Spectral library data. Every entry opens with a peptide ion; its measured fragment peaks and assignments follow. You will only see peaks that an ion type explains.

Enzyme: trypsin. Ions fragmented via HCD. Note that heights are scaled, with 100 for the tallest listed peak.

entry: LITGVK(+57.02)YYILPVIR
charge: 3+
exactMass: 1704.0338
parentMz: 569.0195
x: [199.180,484.324,136.076,227.175,175.119,873.556,1036.621,597.407,710.498,467.296,271.176,288.203,158.092,242.666,310.212,258.144,240.134,1221.732,387.271]
I: [100,55,54,40,39,33,32,22,15,11,10,9,8,8,7,7,5,5,5]
assignment: ["a2","y4","imm(Y)","b2","y1","y7","y8","y5","y6","y4-NH3","y2-NH3","y2","y1-NH3","y4++","b3-H2O","int(TGV)","int(TGV-H2O)","b10","y3"]
Confidence: 90%